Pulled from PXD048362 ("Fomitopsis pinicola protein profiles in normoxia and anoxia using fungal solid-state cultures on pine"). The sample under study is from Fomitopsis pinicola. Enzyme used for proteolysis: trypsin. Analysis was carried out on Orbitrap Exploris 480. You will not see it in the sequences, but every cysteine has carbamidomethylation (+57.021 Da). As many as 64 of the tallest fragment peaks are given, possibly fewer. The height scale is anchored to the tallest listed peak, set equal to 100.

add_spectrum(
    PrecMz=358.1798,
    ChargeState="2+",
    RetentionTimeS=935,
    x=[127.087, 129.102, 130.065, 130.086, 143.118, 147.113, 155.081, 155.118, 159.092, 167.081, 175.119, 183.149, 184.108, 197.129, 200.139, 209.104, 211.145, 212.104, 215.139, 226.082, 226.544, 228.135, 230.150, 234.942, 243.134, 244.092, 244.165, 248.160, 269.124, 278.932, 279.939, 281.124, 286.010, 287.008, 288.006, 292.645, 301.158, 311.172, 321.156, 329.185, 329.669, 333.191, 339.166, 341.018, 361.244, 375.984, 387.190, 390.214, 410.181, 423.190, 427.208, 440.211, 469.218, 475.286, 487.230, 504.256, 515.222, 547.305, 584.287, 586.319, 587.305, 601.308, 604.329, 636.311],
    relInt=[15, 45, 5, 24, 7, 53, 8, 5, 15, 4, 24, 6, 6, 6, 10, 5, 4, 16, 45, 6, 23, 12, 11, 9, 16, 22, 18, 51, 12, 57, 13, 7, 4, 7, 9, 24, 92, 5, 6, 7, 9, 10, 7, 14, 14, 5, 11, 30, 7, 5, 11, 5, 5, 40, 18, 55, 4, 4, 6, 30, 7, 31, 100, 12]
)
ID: GGPNGWK, near certain
PTMs: none
Chemical formula: C32H46N10O9
Theoretical neutral mass: 714.3449 Da
Bonds covered: 6 of 6
Neutral mass: 714.345 Da
Order not fixed by the main ion series: none
What each peak is:
- 301.158: y(5)^2+
- 504.256: y(4)
- 147.113: y(1)
- 129.102: y(1)-18
- 601.308: y(5)
- 390.214: y(3)
- 130.086: y(1)-17
- 292.645: y(5)-17^2+
- 487.230: y(4)-17
- 212.104: b(3)
- 159.092: immonium W
- 269.124: GPN internal
- 333.191: y(2)
- 329.669: y(6)^2+
- 184.108: a(3)
- 321.156: y(6)-17^2+
- 584.287: y(5)-17